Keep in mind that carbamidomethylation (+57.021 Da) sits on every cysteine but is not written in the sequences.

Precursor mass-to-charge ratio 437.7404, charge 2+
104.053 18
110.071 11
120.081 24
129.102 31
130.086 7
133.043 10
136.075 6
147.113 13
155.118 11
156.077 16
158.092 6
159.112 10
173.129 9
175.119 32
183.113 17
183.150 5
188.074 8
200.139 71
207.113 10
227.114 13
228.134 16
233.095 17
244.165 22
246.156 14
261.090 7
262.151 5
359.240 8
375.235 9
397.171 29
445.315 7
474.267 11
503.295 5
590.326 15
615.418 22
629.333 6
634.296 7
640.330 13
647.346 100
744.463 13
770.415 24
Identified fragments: 158.092 (y1-17), 175.119 (y1), 200.139 (a2), 228.134 (b2), 262.151 (y2), 375.235 (y3), 503.295 (y4), 590.326 (y5), 629.333 (y6-18), 647.346 (y6)
Possible identities:
1. NLGSQLSR (99%)
Chemical formula: C35H63N13O13
Error: -0.7 ppm
Matched intensity: 39%
Cleavages seen: 6 of 7
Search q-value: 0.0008
Organism: Mus musculus
Measured neutral mass: 873.466 Da

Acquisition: This one is from Mus musculus. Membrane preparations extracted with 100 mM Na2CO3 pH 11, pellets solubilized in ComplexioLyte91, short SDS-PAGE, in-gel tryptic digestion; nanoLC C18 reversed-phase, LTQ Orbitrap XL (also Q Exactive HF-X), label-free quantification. Protein digestion was performed with trypsin.